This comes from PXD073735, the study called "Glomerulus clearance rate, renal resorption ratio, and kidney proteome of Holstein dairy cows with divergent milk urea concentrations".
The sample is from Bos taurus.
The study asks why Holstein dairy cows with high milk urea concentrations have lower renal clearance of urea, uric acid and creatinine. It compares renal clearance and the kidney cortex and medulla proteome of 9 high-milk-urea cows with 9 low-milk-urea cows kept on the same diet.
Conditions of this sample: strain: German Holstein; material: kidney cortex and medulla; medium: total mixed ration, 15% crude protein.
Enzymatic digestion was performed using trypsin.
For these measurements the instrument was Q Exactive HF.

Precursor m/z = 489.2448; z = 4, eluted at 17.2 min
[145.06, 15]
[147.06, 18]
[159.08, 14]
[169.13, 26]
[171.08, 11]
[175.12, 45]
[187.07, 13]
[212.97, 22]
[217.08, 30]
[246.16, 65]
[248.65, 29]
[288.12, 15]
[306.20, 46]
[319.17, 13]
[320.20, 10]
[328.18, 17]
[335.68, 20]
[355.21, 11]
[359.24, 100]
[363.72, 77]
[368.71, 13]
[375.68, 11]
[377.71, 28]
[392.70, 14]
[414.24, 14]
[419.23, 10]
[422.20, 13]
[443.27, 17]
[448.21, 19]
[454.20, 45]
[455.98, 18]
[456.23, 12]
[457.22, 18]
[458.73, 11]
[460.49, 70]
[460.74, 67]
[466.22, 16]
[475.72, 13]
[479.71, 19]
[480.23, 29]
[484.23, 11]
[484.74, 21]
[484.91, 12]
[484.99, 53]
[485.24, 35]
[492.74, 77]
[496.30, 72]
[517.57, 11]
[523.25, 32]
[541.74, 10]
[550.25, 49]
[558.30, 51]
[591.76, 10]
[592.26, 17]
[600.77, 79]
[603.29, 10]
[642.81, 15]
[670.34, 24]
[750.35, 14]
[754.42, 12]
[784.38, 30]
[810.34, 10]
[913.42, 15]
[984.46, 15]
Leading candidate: DGTRKPVTDAENC[+71.0371]HLAR
Match probability: 99%
Modified residues: propionamide on C13 | Elemental formula: C79H132N28O28S | Monoisotopic mass: 1952.9487 Da | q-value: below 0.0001 | From protein: Serotransferrin (TF, Q29443) | Position in protein: 591-607 | Measured neutral mass: 1952.950 Da | Order taken from the database: G2-K5
Ion assignments: a2 145.06, GT internal 159.08, y1 175.12, DA internal 187.07, TD internal 217.08, y2 246.16, y4²⁺ 248.65, TDA internal 288.12, b6-H2O²⁺ 319.17, b6²⁺ 328.18, y5²⁺ 335.68, y3 359.24, b7-H2O²⁺ 368.71, b7²⁺ 377.71, y6²⁺ 392.70, b8-H2O²⁺ 419.23, GTRK internal 443.27, y7-H2O²⁺ 448.21, y7²⁺ 457.22, y16⁴⁺ 460.49, y16⁴⁺ isotope 460.74, y12³⁺ 466.22, precursor-H2O⁴⁺ 484.74, precursor-NH3⁴⁺ 484.99, precursor-NH3⁴⁺ isotope 485.24, y8²⁺ 492.74, y4 496.30, y9-NH3²⁺ 541.74, y9²⁺ 550.25, b5 558.30, y10-NH3²⁺ 592.26, y10²⁺ 600.77, b12²⁺ 642.81, y5 670.34, b7 754.42, y6 784.38, y7 913.42, y8 984.46